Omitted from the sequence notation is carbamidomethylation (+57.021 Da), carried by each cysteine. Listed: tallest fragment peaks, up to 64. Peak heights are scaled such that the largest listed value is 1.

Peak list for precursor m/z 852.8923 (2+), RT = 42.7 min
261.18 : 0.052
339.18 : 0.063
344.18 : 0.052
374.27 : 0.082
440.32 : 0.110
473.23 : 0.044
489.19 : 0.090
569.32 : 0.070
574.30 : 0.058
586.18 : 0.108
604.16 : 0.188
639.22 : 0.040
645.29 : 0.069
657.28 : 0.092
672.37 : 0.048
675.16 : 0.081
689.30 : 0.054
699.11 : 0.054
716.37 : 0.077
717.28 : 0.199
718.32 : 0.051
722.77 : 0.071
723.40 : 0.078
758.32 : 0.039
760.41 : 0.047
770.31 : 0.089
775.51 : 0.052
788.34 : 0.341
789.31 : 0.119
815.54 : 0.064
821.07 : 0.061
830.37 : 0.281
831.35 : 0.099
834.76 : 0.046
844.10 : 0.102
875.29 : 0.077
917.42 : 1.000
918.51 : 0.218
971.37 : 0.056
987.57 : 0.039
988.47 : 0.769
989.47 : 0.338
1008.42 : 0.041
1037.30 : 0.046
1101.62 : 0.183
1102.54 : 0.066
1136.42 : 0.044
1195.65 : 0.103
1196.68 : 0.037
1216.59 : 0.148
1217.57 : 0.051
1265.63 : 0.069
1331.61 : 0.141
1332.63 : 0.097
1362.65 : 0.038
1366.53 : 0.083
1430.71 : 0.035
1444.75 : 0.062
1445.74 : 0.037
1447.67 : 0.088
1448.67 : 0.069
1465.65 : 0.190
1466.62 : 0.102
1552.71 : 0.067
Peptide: MEIDDLASNM[Oxidation]ETVSK[Label:13C(6)] (0.99)
Modifications: oxidation on M10 and a heavy SILAC label on K15
Elemental formula: C62[13C]6H115N17O29S2
Theoretical neutral mass: 1703.7689 Da
Matched intensity: 79%
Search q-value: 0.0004
Peak labels:
ion	m/z
y8	917.42
y9	988.47
b7	788.34
y7	830.37
y8+i	918.51
b6	717.28
b13	1465.65
b5	604.16
y10	1101.62
y11	1216.59
y12	1331.61
b7+i	789.31
y4	440.32
b5-H2O	586.18
b13+i	1466.62
parent-H2O²⁺	844.10
y7+i	831.35
y12+i	1332.63
y12-H2O²⁺	657.28
b4	489.19
b7-H2O	770.31
b13-H2O	1447.67
b12	1366.53
b3	374.27
y6	716.37
b8	875.29
y13²⁺	722.77
y5	569.32
b11	1265.63
b14	1552.71
y10+i	1102.54
y3	339.18
y13	1444.75
a6	689.30
b2	261.18
b6+i	718.32
y11+i	1217.57
a7	760.41
b10	1136.42
y13+i	1445.74

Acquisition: Sampled organism(s): Mus musculus. The digesting enzyme was trypsin. The fragmentation method was CID. Fragments were measured at unit resolution, so match them within 0.5 m/z.